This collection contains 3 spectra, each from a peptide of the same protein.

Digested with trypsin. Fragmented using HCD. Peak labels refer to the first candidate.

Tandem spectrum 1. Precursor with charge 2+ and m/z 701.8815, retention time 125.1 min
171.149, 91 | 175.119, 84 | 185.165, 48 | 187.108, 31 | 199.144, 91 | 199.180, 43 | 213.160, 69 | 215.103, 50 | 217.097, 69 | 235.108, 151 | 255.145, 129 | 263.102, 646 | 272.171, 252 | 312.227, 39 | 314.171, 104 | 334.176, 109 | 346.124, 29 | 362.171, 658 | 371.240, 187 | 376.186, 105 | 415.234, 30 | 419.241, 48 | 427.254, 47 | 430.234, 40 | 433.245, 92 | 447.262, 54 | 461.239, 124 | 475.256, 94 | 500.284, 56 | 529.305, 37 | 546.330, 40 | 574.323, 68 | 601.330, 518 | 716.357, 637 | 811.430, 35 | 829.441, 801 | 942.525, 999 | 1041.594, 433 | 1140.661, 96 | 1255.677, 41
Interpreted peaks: 171.149 [internal VV-CO]; 175.119 [y1]; 185.165 [internal VL-CO]; 187.108 [internal DV-CO]; 199.144 [internal VV]; 213.160 [internal VL]; 215.103 [internal DV]; 235.108 [a2]; 255.145 [y2-NH3]; 263.102 [b2]; 272.171 [y2]; 312.227 [internal VVL]; 314.171 [internal DVV]; 334.176 [a3]; 346.124 [internal DTE]; 362.171 [b3]; 371.240 [y3]; 427.254 [internal DVVL]; 433.245 [a4]; 461.239 [b4]; 500.284 [y4]; 546.330 [a5]; 574.323 [b5]; 601.330 [y5]; 716.357 [y6]; 811.430 [y7-H2O]; 829.441 [y7]; 942.525 [y8]; 1041.594 [y9]; 1140.661 [y10]; 1255.677 [y11]
Best hit: FDVVLIDTEVPR
Match probability: 0.99
Lower-ranked matches: n/a

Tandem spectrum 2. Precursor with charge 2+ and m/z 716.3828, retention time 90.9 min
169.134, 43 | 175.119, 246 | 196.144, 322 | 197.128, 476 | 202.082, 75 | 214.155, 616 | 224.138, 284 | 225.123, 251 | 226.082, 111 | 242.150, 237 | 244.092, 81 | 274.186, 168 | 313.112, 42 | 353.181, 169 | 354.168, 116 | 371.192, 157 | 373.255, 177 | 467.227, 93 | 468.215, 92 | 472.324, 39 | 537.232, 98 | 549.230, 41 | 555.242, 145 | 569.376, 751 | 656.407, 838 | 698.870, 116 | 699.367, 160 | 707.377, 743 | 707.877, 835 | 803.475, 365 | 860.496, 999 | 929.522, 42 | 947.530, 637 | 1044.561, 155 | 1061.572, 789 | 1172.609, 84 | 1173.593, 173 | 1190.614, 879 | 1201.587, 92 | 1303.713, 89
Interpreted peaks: 169.134 [internal PV-CO]; 175.119 [y1]; 197.128 [internal PV]; 202.082 [internal NS]; 214.155 [a2]; 224.138 [b2-H2O]; 225.123 [b2-NH3]; 226.082 [internal EN-H2O]; 242.150 [b2]; 244.092 [internal EN]; 274.186 [y2]; 353.181 [b3-H2O]; 354.168 [b3-NH3]; 371.192 [b3]; 373.255 [y3]; 467.227 [b4-H2O]; 472.324 [y4]; 555.242 [b5-NH3]; 569.376 [y5]; 656.407 [y6]; 707.377 [p-H2O++]; 707.877 [p-H2O++ M+1]; 803.475 [y7]; 860.496 [y8]; 929.522 [y9-H2O]; 947.530 [y9]; 1061.572 [y10]; 1172.609 [y11-H2O]; 1173.593 [y11-NH3]; 1190.614 [y11]
Best hit: QLENSGFSPVVVR
Match probability: 0.99
Lower-ranked matches: n/a

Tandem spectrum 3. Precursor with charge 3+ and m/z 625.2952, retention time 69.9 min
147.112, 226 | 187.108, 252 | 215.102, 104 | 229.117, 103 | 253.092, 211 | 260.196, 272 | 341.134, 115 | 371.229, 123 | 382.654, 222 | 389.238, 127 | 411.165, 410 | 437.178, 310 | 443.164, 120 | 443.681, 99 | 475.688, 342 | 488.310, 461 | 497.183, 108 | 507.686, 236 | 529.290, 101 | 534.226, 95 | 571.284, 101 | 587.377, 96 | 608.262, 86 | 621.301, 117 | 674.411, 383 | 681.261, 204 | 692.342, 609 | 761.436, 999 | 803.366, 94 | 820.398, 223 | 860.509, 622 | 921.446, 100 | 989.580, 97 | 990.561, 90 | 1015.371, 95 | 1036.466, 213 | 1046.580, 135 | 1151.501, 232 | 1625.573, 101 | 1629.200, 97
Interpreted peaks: 147.112 [y1]; 187.108 [internal VS]; 229.117 [internal EV]; 253.092 [internal HD]; 260.196 [y2]; 341.134 [b6++]; 371.229 [y3-H2O]; 389.238 [y3]; 437.178 [b4]; 443.164 [b8++]; 488.310 [y4]; 497.183 [internal HDPM(+15.99)]; 507.686 [b9++]; 534.226 [b5]; 587.377 [y5]; 674.411 [y6]; 681.261 [b6]; 761.436 [y7]; 860.509 [y8]; 1046.580 [y10]
Best hit: SPHDPM(+15.99)M(+15.99)GEVSSVVEIK
Match probability: 0.99
Lower-ranked matches: n/a
Probably mixed in: VDDTQAMDLSR/2 at m/z 625.79, with 215.102 [b2]; 621.301 [y5]; 692.342 [y6]; 820.398 [y7]; 921.446 [y8]; 1036.466 [y9]; 1151.501 [y10]

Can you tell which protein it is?
Transcriptional regulator (B9G79_03850, A0A1Z3N5J7, Bdellovibrio bacteriovorus).

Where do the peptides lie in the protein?
QLENSGFSPVVVR (35-47), FDVVLIDTEVPR (63-74), SPHDPMMGEVSSVVEIK (189-205).

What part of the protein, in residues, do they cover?
42 of 313 residues (13%).